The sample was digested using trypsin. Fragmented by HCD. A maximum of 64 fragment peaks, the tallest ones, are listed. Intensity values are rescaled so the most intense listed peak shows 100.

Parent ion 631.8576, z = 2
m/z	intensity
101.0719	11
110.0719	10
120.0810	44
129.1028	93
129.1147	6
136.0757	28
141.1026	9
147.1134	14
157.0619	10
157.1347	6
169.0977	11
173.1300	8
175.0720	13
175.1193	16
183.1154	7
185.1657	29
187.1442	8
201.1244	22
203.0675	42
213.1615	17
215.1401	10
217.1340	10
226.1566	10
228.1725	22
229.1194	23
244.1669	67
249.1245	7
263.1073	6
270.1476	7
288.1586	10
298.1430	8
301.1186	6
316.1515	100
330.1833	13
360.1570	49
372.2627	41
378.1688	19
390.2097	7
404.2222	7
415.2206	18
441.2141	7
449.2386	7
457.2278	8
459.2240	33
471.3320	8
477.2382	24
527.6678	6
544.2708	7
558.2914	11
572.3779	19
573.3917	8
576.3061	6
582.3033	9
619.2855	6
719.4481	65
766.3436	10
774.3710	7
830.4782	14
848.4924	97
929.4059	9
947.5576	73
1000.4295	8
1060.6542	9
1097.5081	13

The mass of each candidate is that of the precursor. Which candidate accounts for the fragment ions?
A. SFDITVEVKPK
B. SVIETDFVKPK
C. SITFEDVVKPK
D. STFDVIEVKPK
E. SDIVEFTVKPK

SDIVEFTVKPK, labeled E. How many b and y ions match? 4 for A, 4 for B, 6 for C, 4 for D and 12 for E.

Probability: 99%
Peak annotations:
ion	m/z
immonium F	120.0810
y1-H2O+	129.1028
y1+	147.1134
internal-TV-CO	173.1300
a2+	175.0720
internal-TV-H2O	183.1154
internal-IV-CO	185.1657
internal-TV	201.1244
b2+	203.0675
internal-IV	213.1615
y2-H2O+	226.1566
internal-VK	228.1725
internal-DI	229.1194
y2+	244.1669
internal-FT	249.1245
a3+	288.1586
b3-H2O+	298.1430
b3+	316.1515
internal-EFT-H2O	360.1570
y3+	372.2627
internal-EFT	378.1688
b4+	415.2206
y4+	471.3320
internal-VEFT	477.2382
y5+	572.3779
y6+	719.4481
b7-H2O+	774.3710
y7-H2O+	830.4782
y7+	848.4924
y8+	947.5576
y9+	1060.6542